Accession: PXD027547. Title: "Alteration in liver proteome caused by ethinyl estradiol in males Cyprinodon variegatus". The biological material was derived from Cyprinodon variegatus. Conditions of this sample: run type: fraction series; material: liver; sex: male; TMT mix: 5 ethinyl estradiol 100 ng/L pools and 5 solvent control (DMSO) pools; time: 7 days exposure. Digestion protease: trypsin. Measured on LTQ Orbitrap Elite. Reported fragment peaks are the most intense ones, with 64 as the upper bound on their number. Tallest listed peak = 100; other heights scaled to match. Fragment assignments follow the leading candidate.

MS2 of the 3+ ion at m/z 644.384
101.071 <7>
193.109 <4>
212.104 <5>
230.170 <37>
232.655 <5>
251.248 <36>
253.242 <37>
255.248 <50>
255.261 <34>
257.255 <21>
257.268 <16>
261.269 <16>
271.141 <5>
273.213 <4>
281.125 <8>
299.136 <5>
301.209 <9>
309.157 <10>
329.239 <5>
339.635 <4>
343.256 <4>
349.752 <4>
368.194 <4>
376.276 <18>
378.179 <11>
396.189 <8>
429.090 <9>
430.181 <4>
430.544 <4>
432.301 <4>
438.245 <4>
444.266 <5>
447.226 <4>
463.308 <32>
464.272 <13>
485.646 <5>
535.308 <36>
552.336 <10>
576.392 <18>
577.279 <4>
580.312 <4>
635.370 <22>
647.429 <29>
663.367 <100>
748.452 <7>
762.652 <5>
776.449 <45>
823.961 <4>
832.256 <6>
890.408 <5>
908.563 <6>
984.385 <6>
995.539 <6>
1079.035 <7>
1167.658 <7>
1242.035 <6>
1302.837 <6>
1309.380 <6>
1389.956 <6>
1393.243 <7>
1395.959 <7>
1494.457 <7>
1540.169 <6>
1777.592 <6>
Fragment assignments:
y1 +K[TMT6plex]	376.28
y2 +S	463.31
y3 +L	576.39
y4 +A	647.43
b1 +[TMT6plex]-A	301.21
b2 +Y	464.27
b3 +A	535.31
b4 +Q	663.37
b5 +L	776.45
a1	273.21
a4	635.37
a5	748.45
int PNS-18	281.13
int PNS	299.14
int PPN	309.16
int PPNS	396.19
int PPNSLA	580.31
immonium Q	101.07
tag ion	230.17
Candidate sequences:
1) [TMT6plex]-AYAQLPPNSLALSK[TMT6plex] [99%]
Elemental formula: C83[13C]8H149N19[15N]2O24
Monoisotopic mass: 1930.1293 Da
Cleavages seen: 9 of 13
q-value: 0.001
Species: Cyprinodon variegatus
Order not shown by the fragments: P6-L10